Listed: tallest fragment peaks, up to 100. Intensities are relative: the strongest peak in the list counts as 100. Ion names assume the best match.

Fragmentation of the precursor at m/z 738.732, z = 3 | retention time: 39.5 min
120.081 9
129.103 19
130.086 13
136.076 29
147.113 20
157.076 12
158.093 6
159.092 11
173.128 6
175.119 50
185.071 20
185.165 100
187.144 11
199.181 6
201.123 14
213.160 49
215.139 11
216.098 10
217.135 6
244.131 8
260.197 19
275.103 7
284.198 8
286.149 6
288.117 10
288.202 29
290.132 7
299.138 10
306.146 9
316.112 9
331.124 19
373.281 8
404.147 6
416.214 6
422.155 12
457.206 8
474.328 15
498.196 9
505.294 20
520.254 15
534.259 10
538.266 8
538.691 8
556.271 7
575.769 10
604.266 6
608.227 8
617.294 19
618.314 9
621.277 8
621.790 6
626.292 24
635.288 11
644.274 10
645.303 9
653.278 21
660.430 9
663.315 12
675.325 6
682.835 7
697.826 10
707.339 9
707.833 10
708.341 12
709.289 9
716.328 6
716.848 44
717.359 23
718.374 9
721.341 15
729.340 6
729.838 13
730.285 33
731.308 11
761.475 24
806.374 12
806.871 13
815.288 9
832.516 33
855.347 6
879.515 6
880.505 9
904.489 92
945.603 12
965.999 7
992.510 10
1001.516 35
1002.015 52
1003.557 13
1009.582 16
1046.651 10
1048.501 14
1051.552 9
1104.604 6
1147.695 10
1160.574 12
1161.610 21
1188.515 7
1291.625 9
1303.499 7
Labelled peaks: y1 +K (147.11), y2 +L (260.20), y3 +L (373.28), y3(2+) (187.14), y4 +T (474.33), y6 +SV (660.43), y7 +T (761.48), y8 +A (832.52), y9 +L (945.60), y10 +T (1046.65), y11 +T (1147.70), y18(2+) (966.00), y19(2+) +A (1001.52), b2 +IV (213.16), b3 +A (284.20), y1-H2O (129.10), y1-NH3 (130.09), y19-H2O(2+) (992.51), b11-H2O(2+) (575.77), b12-H2O(2+) (626.29), b13-H2O(2+) (682.84), a2 (185.17), Imm-Y (136.08), y19(2+) isotope (1002.02)
Assignment: IVASSHDHGYTTLATSVTLLK - very strong, 99%
Elemental formula: C98H160N26O32
Calculated monoisotopic mass: 2213.1692 Da
Intensity explained: 35%
Cleavages seen: 12 of 20
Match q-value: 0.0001
Protein: Isoform B of SWI/SNF-related matrix-associated actin-dependent regulator of chromatin subfamily B member 1 (SMARCB1, Q12824-2)
Position in protein: 63-83
Taxon: Homo sapiens
Observed mass: 2213.174 Da

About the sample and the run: Species sampled: Homo sapiens. Recorded for this sample: strain: HBMEC (human brain microvascular endothelial cells). The proteins had been digested by trypsin. Fragmentation by HCD; spectra measured on Q Exactive HF.